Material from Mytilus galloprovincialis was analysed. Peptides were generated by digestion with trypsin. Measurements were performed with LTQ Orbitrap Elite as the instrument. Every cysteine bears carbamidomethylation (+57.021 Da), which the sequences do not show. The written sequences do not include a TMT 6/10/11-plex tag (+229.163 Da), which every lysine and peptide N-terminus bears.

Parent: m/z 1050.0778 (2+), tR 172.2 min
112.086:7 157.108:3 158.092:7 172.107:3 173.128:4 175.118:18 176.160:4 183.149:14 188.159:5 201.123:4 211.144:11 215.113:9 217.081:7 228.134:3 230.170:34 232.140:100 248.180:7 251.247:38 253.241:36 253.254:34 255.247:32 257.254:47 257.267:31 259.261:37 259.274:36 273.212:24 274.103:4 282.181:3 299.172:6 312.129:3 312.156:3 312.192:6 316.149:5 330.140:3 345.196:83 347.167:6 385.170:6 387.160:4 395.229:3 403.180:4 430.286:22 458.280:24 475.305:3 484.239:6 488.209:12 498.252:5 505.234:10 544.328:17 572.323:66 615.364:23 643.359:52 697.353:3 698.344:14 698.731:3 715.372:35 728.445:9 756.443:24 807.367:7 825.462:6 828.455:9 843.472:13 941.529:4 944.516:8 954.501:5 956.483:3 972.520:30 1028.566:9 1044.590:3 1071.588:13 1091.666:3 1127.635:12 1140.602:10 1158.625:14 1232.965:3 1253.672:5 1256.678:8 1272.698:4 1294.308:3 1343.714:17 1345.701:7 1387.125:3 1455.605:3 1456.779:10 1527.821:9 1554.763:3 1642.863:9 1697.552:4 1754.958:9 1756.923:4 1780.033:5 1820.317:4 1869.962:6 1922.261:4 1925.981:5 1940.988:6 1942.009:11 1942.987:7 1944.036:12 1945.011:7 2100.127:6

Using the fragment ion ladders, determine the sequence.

The neutral mass is 2098.141 Da for the 2+ precursor at m/z 1050.0778.

From the C-terminus, the y series, with water plus one proton (19.018) as its origin:
y1 175.118: +156.100 = R
y2 232.140: +57.022 = G
y3 347.167: +115.027 = D
y5 505.234: +158.067 = a gap (could be A + S, or G + T, in either order)
y7 715.372: +210.138 = a gap (could be L/I + P, in either order)
y8 828.455: +113.083 = L/I
y9 941.529: +113.074 = L/I
y10 1028.566: +87.037 = S
y11 1127.635: +99.069 = V
y12 1256.678: +129.043 = E
y13 1343.714: +87.036 = S
y15 1527.821: +184.107 = a gap (could be A + L/I, in either order)
y17 1754.958: +227.137 = a gap (could be A + R, or L/I + N, or Q + V, in either order)
Mass difference, last y ion to MH+: 344.19 = D with the terminal +229.16

From a start of one proton (1.007), the b ions read from the N-terminal end:
b1 345.196: +344.189 = D with the terminal +229.16
b2 458.280: +113.084 = L/I
b3 572.323: +114.043 = N
b4 643.359: +71.036 = A
b5 756.443: +113.084 = L/I
b6 843.472: +87.029 = S
b7 972.520: +129.048 = E
b8 1071.588: +99.068 = V
b9 1158.625: +87.037 = S

Putting the steps together: DLNALSEVSLL[210.138][158.067]DGR. This is not a full sequence. Mass does not tell L from I, so L stands for either.

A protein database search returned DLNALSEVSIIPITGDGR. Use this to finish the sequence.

210.138 = PI (calculated 210.137)
158.067 = TG (calculated 158.069)
Peptide mass: 2098.147 Da (calculated).

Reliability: near certain, 99%
Assignments: 232.140 y2, 345.196 b1, 572.323 b3, 643.359 b4, 715.372 y7, 230.170 tag ion, 972.520 b7, 756.443 b5, 458.280 b2, 615.364 a4, 430.286 a2, 175.118 y1, 1343.714 y13, 544.328 a3, 698.344 y7-NH3, 1158.625 b9, 183.149 int IP-CO, 843.472 b6, 1071.588 b8, 488.209 y5-NH3, 1127.635 y11, 211.144 int IP, 1140.602 b9-H2O, 505.234 y5, 1028.566 y10, 728.445 a5, 215.113 y2-NH3, 828.455 y8, 1754.958 y17, 1527.821 y15, 1256.678 y12, 944.516 a7, 112.086 immonium R-NH3, 158.092 y1-NH3, 217.081 int SE, 347.167 y3, 484.239 int PITGD, 825.462 b6-H2O, 299.172 int LNA, 312.192 int PIT, 316.149 int SEV, 954.501 b7-H2O, 274.103 int TGD, 201.123 int LS, 387.160 y4-NH3, 941.529 y9, 403.180 int SEVS, 173.128 int LS-CO, 330.140 y3-NH3, 157.108 y1-H2O, 228.134 int LN